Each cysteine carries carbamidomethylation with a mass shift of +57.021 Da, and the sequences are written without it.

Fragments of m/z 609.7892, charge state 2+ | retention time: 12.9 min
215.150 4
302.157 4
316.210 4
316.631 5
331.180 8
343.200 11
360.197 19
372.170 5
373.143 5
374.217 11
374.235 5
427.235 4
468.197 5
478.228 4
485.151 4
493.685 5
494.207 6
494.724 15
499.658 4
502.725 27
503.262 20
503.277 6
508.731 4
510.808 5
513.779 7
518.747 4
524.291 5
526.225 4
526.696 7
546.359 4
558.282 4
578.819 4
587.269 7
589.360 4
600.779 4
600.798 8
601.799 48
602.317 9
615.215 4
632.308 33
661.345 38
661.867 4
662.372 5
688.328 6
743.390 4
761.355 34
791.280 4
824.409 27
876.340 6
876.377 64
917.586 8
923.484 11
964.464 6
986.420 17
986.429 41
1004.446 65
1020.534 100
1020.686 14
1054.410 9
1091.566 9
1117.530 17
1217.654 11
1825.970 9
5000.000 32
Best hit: TLQDEEEQAR (very likely)
Modified residues: none
Elemental formula: C48H79N15O22
Monoisotopic mass: 1217.5524 Da
Mass error: +9.4 ppm
Share of listed intensity explained: 37%
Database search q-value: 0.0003
Identified fragments:
y8	1004.45
y7	876.38
y6	761.36
y5	632.31
y8^2	502.73
y4	503.26
y9	1117.53
y8-H2O	986.42
y3	374.22
b3	343.20
b5	587.27
y8-NH3^2	494.21
y6-H2O^2	372.17
int QDE	373.14
precursor-H2O^2	600.78

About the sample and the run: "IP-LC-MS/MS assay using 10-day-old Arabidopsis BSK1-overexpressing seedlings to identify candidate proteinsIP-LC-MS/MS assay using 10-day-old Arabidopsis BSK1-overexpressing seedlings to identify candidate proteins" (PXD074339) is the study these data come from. Sampled organism(s): Arabidopsis thaliana. Recorded for this sample: material: seedlings; time: 10 days; extract: anti-GFP immunoprecipitation. Digestion: trypsin. Fragmentation: CID; instrument: timsTOF Pro.